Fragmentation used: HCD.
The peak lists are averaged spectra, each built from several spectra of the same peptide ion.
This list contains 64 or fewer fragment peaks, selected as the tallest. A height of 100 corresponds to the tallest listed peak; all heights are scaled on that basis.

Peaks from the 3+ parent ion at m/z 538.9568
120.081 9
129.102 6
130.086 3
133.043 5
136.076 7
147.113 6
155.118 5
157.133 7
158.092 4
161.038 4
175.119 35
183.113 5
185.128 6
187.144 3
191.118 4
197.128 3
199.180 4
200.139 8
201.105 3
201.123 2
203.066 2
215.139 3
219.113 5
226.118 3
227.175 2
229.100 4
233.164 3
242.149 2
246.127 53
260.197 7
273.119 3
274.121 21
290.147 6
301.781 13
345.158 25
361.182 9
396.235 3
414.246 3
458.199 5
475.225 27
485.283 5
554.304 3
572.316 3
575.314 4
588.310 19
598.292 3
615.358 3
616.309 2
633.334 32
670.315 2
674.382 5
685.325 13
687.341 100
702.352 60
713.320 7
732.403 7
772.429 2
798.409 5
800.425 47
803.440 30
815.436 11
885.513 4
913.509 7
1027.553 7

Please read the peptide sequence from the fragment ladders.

Precursor: m/z 538.9568; charge: 3+; neutral mass: 1613.849 Da.

Reading the y ions from the C-terminus, with water plus a proton (19.018) as the start:
y1 175.119: +156.101 = R
y2 290.147: +115.028 = D
y3 361.182: +71.035 = A
y4 475.225: +114.043 = N
y5 588.310: +113.085 = L/I
y6 702.352: +114.042 = N
y7 815.436: +113.084 = L/I
Delta (MH+ - last y): 799.42 = a gap, not read here

From the N-terminus, the b series, with one proton (1.007) as its origin:
b(n) 414.246: +413.239 = a gap, not read here
b(n) 485.283: +71.037 = A
b(n) 572.316: +87.033 = S
b(n) 687.341: +115.025 = D
b(n) 800.425: +113.084 = L/I
b(n) 913.509: +113.084 = L/I
b(n) 1027.553: +114.044 = N

Putting the steps together: {413.239}ASDLLNLNADR. This is not a full sequence. Read L as L or I.

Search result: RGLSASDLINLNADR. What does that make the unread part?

413.239 = RGLS (calculated 413.239)
Peptide mass: 1613.849 Da (calculated).

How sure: 99%
Interpreted peaks: 175.119 (y1), 290.147 (y2), 361.182 (y3), 475.225 (y4), 588.310 (y5), 702.352 (y6), 815.436 (y7), 414.246 (b4), 485.283 (b5), 572.316 (b6), 687.341 (b7), 800.425 (b8), 913.509 (b9), 1027.553 (b10), 158.092 (y1-NH3), 273.119 (y2-NH3), 458.199 (y4-NH3), 685.325 (y6-NH3), 798.409 (y7-NH3), 396.235 (b4-H2O), 554.304 (b6-H2O), 670.315 (b7-NH3), 772.429 (a8), 885.513 (a9), 183.113 (internal LS-H2O), 199.180 (internal LI-CO), 201.123 (internal LS), 203.066 (internal SD), 227.175 (internal LI)